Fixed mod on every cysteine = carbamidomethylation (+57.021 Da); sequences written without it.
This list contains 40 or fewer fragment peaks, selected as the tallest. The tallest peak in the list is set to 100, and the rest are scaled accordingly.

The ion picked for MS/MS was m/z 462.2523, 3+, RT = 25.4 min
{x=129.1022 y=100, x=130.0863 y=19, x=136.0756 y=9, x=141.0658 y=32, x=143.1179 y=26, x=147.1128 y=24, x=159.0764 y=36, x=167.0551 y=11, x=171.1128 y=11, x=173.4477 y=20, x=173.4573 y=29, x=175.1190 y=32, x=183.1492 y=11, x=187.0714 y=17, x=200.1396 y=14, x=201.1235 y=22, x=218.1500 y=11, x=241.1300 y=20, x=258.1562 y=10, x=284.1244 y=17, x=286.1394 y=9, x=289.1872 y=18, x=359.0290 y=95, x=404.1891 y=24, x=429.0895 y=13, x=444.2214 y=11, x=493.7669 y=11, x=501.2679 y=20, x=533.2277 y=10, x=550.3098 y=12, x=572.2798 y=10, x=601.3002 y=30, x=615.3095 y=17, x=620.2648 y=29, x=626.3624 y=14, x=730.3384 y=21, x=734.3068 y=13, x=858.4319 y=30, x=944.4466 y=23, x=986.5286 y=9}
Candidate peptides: {"VADIKKN[Deamidated]NPDAAK": 0.95}
PTMs: deamidation on N7
Molecular formula: C59H101N17O21
Explained intensity: 44%
Bond coverage: 10 of 12
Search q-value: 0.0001
Taxon: Fusobacterium nucleatum
Precursor neutral mass: 1383.735 Da
Stretches of unproven order: V1-A2, P9-D10
Interpreted peaks:
ion	m/z
y1-H2O	129.10
y1-NH3	130.09
a2	143.12
y1	147.11
b2	171.11
y2-H2O	200.14
y2-NH3	201.12
y2	218.15
int(PDA)	284.12
b3	286.14
y3	289.19
y9^2	493.77
y5	501.27
y10^2	550.31
y6	615.31
y7	730.34
y8	858.43
y9	986.53

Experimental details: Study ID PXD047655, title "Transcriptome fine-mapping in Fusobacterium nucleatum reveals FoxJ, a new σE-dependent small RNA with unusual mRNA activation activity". The origin of the sample is Fusobacterium nucleatum subsp. nucleatum ATCC 23726. The sample: strain: ATCC 23726; material: cells; genome: NZ_CP028109.1. Digestion protease: trypsin. Peptides were fragmented with HCD and the spectra were recorded on Orbitrap Fusion.